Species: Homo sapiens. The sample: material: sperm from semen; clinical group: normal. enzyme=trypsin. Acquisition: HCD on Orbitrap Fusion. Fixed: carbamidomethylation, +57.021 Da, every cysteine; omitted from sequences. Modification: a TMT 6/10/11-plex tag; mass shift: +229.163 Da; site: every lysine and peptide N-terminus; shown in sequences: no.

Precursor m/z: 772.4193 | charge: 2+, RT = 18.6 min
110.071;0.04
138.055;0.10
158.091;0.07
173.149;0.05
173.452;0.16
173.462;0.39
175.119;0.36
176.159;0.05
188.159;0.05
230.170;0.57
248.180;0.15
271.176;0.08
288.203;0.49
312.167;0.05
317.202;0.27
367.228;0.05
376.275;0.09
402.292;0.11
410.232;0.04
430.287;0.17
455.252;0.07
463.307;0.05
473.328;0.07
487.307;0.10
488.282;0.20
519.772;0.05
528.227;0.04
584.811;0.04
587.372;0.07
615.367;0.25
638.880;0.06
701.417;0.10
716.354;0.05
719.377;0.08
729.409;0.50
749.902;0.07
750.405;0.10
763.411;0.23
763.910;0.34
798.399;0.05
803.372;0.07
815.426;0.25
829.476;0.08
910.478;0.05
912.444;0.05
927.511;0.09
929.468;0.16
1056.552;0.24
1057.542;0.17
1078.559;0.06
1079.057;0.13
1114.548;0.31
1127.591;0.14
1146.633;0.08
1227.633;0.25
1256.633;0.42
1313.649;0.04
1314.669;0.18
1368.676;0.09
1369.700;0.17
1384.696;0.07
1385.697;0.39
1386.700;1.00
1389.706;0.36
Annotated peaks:
- y1-NH3+, 158.09
- y1+, 175.12
- whole tag, 230.17
- y2-NH3+, 271.18
- y2+, 288.20
- b1+, 317.20
- a2+, 402.29
- b2+, 430.29
- b3+, 487.31
- y4+, 488.28
- internal-PTEAE, 528.23
- a4+, 587.37
- b4+, 615.37
- a5+, 701.42
- b5+, 729.41
- parent-H2O++, 763.41
- parent-NH3++, 763.91
- y7-NH3+, 798.40
- y7+, 815.43
- b7-NH3+, 910.48
- y8-NH3+, 912.44
- b7+, 927.51
- y8+, 929.47
- b8+, 1056.55
- y10+, 1114.55
- b9+, 1127.59
- y11+, 1227.63
- b10+, 1256.63
Peptide matches:
1. SLGQNPTEAELR (0.99)
Molecular formula: C62[13C]4H111N18[15N]O23
Monoisotopic mass: 1542.8205 Da
Explained intensity: 56%
Source protein: Calmodulin-like protein 3 (CALML3, P27482)
Location: 39-50
Taxon: Homo sapiens
Residues the ladder does not order: P6-T7